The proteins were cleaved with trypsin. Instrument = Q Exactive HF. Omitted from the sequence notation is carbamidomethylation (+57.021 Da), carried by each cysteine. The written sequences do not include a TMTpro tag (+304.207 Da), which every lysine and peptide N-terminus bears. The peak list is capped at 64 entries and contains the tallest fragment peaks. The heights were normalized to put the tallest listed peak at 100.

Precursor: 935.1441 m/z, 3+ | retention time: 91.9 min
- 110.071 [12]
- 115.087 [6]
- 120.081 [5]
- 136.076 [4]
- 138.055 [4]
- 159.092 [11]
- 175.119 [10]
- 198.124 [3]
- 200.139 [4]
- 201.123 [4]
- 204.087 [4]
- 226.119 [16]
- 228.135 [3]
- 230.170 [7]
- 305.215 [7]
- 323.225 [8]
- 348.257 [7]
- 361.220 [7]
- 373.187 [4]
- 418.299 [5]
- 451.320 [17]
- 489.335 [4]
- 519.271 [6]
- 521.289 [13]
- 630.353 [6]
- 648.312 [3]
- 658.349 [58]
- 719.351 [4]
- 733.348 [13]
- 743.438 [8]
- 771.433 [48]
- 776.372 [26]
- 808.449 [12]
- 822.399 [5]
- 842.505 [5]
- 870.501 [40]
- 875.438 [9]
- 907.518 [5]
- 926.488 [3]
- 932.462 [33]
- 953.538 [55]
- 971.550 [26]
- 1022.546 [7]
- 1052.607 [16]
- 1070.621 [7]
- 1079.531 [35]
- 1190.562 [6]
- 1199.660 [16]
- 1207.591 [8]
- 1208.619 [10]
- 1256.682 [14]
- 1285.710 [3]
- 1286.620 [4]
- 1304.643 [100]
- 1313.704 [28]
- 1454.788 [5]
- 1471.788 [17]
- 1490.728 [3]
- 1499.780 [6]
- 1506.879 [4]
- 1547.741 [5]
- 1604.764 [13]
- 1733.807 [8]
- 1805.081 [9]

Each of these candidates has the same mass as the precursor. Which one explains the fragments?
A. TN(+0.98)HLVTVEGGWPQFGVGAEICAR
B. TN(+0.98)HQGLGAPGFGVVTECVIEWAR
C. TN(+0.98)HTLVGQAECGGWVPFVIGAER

A, which is TN(+0.98)HLVTVEGGWPQFGVGAEICAR.

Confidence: 0.98
Fragment assignments: 175.119 is y1 | 519.271 is y4 | 648.312 is y5 | 719.351 is y6 | 776.372 is y7 | 875.438 is y8 | 932.462 is y9 | 1079.531 is y10 | 1207.591 is y11 | 1304.643 is y12 | 1490.728 is y13 | 1547.741 is y14 | 1604.764 is y15 | 1733.807 is y16 | 521.289 is b2 | 658.349 is b3 | 771.433 is b4 | 870.501 is b5 | 971.550 is b6 | 1070.621 is b7 | 1199.660 is b8 | 1256.682 is b9 | 1313.704 is b10 | 1499.780 is b11 | 1190.562 is y11-NH3 | 953.538 is b6-H2O | 1052.607 is b7-H2O | 630.353 is a3 | 743.438 is a4 | 842.505 is a5 | 1285.710 is a10 | 1471.788 is a11 | 198.124 is int PQ-CO | 201.123 is int VT | 226.119 is int PQ | 228.135 is int VGA | 373.187 is int PQF | 110.071 is imm. H | 120.081 is imm. F | 159.092 is imm. W | 305.215 is cleaved tag